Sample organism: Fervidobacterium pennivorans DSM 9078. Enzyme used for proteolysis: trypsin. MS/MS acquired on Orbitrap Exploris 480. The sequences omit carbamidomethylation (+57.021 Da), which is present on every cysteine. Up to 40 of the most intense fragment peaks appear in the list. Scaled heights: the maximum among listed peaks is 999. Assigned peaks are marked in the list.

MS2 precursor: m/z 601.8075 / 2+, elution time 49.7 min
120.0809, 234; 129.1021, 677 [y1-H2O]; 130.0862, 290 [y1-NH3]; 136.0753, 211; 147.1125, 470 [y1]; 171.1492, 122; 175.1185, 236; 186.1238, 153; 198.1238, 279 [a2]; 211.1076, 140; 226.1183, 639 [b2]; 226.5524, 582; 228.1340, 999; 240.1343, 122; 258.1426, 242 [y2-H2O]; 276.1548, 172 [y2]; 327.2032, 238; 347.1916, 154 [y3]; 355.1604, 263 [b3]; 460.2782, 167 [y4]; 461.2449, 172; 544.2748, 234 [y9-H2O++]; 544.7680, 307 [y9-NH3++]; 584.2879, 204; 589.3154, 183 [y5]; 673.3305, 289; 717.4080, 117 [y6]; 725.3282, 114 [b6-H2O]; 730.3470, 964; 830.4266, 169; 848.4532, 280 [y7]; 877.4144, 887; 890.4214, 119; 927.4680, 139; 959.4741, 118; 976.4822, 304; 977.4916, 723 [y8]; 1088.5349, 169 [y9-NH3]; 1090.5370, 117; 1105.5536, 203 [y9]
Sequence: PQEMKELAEK
Match probability: 99%
Explained intensity: 47%
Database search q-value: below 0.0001
Protein match: Uncharacterized protein (Ferpe_0829, H9UBQ2)
Residues: 60-69
Species: Fervidobacterium pennivorans
Neutral mass: 1201.600 Da
Cleavage: one end was not made by the enzyme
Order taken from the database: none